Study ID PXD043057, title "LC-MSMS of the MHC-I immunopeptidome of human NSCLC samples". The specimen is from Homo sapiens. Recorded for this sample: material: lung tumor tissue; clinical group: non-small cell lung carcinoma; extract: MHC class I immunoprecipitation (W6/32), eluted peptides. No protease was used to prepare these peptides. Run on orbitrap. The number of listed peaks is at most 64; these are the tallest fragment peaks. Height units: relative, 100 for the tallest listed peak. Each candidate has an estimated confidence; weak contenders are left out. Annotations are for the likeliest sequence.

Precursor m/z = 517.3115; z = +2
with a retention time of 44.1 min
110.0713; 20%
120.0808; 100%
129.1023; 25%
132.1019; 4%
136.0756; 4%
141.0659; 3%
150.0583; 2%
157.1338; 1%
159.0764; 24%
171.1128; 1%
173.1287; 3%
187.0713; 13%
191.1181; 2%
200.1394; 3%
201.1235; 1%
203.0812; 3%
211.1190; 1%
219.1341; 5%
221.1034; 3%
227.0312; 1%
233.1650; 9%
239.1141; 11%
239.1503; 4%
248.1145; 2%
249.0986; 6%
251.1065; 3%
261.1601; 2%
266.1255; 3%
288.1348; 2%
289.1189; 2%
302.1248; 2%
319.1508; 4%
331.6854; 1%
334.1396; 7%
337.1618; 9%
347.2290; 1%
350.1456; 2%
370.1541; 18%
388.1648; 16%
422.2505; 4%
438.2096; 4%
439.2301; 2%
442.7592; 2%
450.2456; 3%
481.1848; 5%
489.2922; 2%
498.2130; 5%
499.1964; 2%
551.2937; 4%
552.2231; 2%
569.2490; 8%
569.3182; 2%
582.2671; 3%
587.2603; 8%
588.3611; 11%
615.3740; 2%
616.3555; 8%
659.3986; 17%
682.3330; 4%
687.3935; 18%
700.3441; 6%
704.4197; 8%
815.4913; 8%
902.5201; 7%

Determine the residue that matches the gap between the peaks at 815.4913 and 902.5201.
The two peaks differ by 87.0288; this matches serine (S), residue mass 87.0320.

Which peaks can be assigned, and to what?
132.10 → y_1
219.13 → y_2
347.23 → y_3
616.36 → b_5
687.39 → b_6
815.49 → b_7
902.52 → b_8
201.12 → y_2-H2O
239.15 → b_2-NH3
442.76 → b_8-H2O++
588.36 → a_5
659.40 → a_6
120.08 → imm F

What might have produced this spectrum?
VRFNVAKSL
Probability correct: 95%

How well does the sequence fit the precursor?
m/z calculated: 517.3113. Resulting error: +0.4 ppm.